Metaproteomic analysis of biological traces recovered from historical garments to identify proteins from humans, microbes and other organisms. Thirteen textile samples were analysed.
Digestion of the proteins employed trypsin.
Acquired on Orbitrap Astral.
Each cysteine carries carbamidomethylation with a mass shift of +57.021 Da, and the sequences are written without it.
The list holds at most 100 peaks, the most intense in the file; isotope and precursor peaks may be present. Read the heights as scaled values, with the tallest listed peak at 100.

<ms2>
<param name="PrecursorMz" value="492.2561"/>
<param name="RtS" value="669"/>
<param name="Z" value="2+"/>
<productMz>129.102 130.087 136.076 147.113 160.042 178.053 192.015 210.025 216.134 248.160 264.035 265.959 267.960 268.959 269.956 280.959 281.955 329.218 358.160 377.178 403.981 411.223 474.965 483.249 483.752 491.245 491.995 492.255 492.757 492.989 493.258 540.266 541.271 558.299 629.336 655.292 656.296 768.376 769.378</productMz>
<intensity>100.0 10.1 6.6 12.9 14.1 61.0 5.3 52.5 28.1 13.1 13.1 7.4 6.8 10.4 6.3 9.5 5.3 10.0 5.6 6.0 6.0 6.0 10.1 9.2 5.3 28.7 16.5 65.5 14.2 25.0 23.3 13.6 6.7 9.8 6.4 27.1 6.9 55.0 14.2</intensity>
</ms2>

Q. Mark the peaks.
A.
147.113: y1
248.160: y2
411.223: y3
540.266: y4
655.292: y5
768.376: y6
216.134: b2
329.218: b3
129.102: y1-H2O
130.087: y1-NH3
483.249: precursor-H2O++
492.255: precursor++
358.160: int(IDE)
136.076: Imm-Y
483.752: precursor-H2O++ M+1
492.757: precursor++ M+1
541.271: y4 M+1
656.296: y5 M+1
769.378: y6 M+1

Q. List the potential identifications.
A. SKIDEYTK - 0.99

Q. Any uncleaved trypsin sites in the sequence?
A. It contains 1, located after K2.

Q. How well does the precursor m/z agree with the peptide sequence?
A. A theoretical m/z of 492.2558 puts the error at +0.5 ppm.

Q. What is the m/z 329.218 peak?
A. The ion b3 accounts for m/z 329.218: the first 3 residues (SKI), charge 1+.

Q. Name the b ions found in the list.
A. b2 and b3.